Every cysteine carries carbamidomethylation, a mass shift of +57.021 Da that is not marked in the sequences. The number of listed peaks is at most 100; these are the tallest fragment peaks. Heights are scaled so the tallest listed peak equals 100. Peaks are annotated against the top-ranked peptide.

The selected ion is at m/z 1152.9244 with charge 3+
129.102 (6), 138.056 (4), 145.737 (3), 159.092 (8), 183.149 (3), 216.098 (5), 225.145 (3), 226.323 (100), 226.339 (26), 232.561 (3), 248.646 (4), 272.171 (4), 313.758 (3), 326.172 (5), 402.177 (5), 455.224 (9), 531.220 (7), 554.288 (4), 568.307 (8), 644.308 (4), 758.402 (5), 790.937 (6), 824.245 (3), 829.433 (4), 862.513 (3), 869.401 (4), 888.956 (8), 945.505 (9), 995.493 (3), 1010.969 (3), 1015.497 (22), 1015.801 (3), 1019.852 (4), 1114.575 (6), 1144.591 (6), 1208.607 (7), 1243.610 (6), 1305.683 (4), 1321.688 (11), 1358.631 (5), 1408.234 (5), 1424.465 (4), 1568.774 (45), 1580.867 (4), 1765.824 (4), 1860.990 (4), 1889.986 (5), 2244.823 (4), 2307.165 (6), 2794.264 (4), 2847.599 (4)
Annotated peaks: y2 +PR = 272.171; y6 = 758.402; y7 +A = 829.433; y9 +GE = 1015.497; y10 +V = 1114.575; y11 +E = 1243.610; y12 +D = 1358.631; y14 +PL = 1568.774; b2 +NT = 216.098; b3 +W = 402.177; b4 +E = 531.220; b5 +I = 644.308; b10 = 1208.607; b11 +I = 1321.688; b7-17 = 869.401; int. PLD = 326.172; int. PGSVN = 455.224; int. PGSVNI = 568.307; imm(W) = 159.092
Best hit: NTWEILEHGKIPGSVNIPLDEVGEALQMNPR
Chance of being right: 0.90
Modifications: none; Monoisotopic mass: 3455.7507 Da; Precursor error: +0.2 ppm; Explained intensity: 40%; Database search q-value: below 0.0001; Protein's organism: Rattus norvegicus; Neutral mass: 3455.751 Da

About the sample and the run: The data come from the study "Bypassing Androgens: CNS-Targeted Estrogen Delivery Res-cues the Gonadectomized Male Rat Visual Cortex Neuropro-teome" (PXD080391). The sample under study is from Rattus norvegicus. The study asks how androgen deprivation by orchiectomy changes the visual cortex proteome of male Brown Norway rats. It also tests whether brain-targeted estradiol delivery from DHED prodrug eye drops reverses these changes. The discovery comparison is intact (naive) versus orchiectomized rats, n=5 each; a second set compares orchiectomized rats given DHED or vehicle eye drops for 21 days. Experimental condition: strain: Brown Norway; material: visual cortex; treatment: orchiectomy. Digestion: trypsin. Instrument | Orbitrap Exploris 480.